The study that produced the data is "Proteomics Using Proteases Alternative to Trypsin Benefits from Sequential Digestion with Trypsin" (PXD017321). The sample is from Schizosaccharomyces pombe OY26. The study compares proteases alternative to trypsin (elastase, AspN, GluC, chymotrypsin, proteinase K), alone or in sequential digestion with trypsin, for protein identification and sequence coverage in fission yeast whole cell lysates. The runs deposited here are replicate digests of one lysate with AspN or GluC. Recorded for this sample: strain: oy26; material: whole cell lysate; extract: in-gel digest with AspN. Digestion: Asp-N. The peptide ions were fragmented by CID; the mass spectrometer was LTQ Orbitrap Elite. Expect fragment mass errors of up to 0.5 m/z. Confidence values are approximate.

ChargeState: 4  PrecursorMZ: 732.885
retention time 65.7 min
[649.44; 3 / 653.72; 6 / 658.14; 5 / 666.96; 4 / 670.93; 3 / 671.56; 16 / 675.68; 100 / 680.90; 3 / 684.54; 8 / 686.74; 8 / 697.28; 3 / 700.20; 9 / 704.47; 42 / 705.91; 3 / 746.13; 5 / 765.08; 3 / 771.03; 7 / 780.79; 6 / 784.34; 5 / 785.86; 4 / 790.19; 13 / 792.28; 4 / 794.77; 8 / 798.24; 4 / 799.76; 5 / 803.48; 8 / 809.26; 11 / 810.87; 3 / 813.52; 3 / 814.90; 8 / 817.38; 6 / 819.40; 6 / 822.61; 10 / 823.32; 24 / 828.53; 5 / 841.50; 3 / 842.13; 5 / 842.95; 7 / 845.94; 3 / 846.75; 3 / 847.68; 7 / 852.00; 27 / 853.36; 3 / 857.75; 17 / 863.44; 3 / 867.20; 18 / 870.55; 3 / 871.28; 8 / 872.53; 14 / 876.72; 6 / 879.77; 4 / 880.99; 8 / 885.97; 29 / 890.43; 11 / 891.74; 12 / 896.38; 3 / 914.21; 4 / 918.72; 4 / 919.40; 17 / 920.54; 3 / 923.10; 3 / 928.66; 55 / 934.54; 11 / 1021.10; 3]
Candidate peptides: {"DDAPRAVFPSIVGRPRHHGIMVGMGQK": 0.90}
Formula: C127H206N42O34S2 | Backbone bonds with an ion: 3 of 26 | Protein: Actin (act1, P10989) | Protein's organism: Schizosaccharomyces pombe | Residues the ladder does not order: D1-F8, P9-P15, R16-G19, I20-K27
Fragment ions: 675.68 [y12²⁺], 790.19 [b15²⁺], 863.44 [y8], 872.53 [b8]